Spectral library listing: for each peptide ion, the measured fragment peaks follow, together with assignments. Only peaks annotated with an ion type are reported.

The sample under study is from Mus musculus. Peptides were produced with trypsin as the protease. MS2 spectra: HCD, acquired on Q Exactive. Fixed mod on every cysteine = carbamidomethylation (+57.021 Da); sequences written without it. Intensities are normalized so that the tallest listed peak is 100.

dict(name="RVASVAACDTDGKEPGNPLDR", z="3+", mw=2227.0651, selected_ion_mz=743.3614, mzs=[171.112,175.119,186.124,240.134,258.144,269.125,297.154,315.166,384.705,500.283,541.782,584.352,649.821,655.394,671.348,721.841,722.336,730.843,737.360,737.693,768.400,815.420,864.894,865.398,879.428,897.441,930.447,986.961,1025.525,1027.484,1082.560,1146.524,1197.586,1203.533,1331.632,1460.691], intensities=[4.4,21.4,11.5,8.2,7.2,4.0,5.5,8.9,4.2,18.8,9.2,15.2,7.2,16.7,6.2,9.7,18.8,43.3,8.0,17.7,100.0,3.9,4.6,9.3,6.1,23.8,23.2,3.9,3.6,4.6,8.6,25.4,4.5,16.9,5.5,4.2], annotation=["internal VA","y1","internal GK","internal KE-H2O","internal KE","internal PGN","internal GKE-H2O","internal GKE","y7++","y4","y10++","b6","y12++","b7","y6","b14-H2O++","b14-NH3++","b14++","precursor-H2O+++","precursor-NH3+++","y7","b8","b17++","b17++ isotope","y8-H2O","y8","b9","y19++","y9","b20++","y10","b11","y11","b12","b13","b14"])
Posterior probability: 0.99

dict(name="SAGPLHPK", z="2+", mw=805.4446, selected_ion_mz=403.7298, mzs=[60.045,70.066,84.082,86.097,101.072,101.108,110.072,127.087,129.066,129.103,130.087,131.082,147.113,155.082,159.077,198.089,216.099,226.156,235.119,244.167,296.185,324.696,348.203,360.214,363.215,381.226,494.309,591.365,648.385,719.417], intensities=[16.8,22.5,24.3,18.1,3.3,2.8,27.1,8.7,3.9,20.3,5.9,100.0,10.0,8.0,53.8,2.5,9.3,6.3,3.2,27.3,21.8,26.6,6.5,4.8,1.7,10.6,6.6,8.6,29.7,1.6], annotation=["a1","P immonium","K-NH3 immonium","L/I immonium","internal AG-CO","K immonium","H immonium","internal GP-CO","internal AG","y1-H2O","y1-NH3","a2","y1","internal GP","b2","b3-H2O","b3","y2-H2O","internal HP","y2","y5++","y6++","internal PLH","y7++","y3-H2O","y3","y4","y5","y6","y7"])
Posterior probability: 0.99

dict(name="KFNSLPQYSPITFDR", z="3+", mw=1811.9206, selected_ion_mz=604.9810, mzs=[136.076,175.119,183.149,197.129,198.123,201.123,211.144,215.138,223.107,226.119,251.102,374.703,389.182,418.220,437.214,476.211,477.249,538.262,562.338,572.320,573.308,590.329,687.378,748.399,787.443,797.434,798.421,815.440,835.432,978.496,998.494,1065.534], intensities=[46.9,22.4,14.1,11.7,3.9,5.3,6.3,8.1,3.6,23.4,3.6,19.9,3.4,4.4,6.8,4.5,4.3,41.0,4.5,11.3,8.7,36.4,6.0,100.0,3.3,4.9,5.3,35.4,26.5,6.9,20.7,4.9], annotation=["Y immonium","y1","internal LP-CO","internal IT-H2O","internal PQ-CO","internal SL","internal LP","internal IT","internal YS-CO","internal PQ","internal YS","y6++","internal PQY","y7++","y3","internal PQYS","b4","y4","a5","b5-H2O","b5-NH3","b5","b6","y6","a7","b7-H2O","b7-NH3","b7","y7","b8","y8","b9"])
Posterior probability: 0.99